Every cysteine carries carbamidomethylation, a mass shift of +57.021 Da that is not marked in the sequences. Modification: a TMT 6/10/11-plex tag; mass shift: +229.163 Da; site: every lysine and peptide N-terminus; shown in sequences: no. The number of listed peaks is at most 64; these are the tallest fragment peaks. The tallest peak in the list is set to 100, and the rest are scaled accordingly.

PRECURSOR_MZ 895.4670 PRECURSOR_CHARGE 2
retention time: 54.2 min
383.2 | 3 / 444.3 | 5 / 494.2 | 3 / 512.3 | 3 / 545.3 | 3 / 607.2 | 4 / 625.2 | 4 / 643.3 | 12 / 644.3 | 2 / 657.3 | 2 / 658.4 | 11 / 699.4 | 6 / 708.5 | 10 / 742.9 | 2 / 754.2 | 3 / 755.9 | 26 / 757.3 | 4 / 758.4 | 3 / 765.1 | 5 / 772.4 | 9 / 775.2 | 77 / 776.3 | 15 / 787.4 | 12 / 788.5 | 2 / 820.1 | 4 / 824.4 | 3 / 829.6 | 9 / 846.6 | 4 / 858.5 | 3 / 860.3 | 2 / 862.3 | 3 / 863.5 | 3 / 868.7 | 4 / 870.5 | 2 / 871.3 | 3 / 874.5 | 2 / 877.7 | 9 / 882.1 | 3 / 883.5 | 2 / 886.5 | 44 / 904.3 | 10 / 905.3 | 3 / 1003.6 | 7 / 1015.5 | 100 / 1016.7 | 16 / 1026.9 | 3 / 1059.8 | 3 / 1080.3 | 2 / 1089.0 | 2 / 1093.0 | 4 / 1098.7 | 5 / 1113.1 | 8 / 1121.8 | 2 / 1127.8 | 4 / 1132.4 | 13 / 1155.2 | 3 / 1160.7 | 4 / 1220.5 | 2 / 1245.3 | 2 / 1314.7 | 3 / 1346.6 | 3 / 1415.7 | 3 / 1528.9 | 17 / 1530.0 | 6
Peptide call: TITLEVEPSDTIEN (very strong)
Theoretical neutral mass: 1788.9196 Da
Matched intensity: 57%
Bonds covered: 9 of 13
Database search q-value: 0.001
Precursor neutral mass: 1788.919 Da
Termini: one end was not made by the enzyme
Annotated peaks:
444.3  b2+
545.3  b3+
658.4  b4+
757.3  y7-H2O+
775.2  y7+
776.3  y7+ iso1
787.4  b5+
788.5  b5+ iso1
858.5  a6+
904.3  y8+
905.3  y8+ iso1
1003.6  y9+
1015.5  b7+
1016.7  b7+ iso1
1132.4  y10+
1314.7  b10+
1346.6  y12+
1415.7  b11+
1528.9  b12+
1530.0  b12+ iso1

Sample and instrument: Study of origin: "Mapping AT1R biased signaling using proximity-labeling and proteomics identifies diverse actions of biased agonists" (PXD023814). The material is from Homo sapiens. Sample details: material: cells (streptavidin-enriched proximity-labeled proteins); genotype: doxycycline-inducible AT1R-APEX overexpression; extract: biotin-streptavidin enrichment; method: TMT multiplexed labeling, Orbitrap. Proteins were proteolysed with trypsin. MS/MS fragmentation: CID. Fragment masses are of low resolution, good to about 0.5 m/z.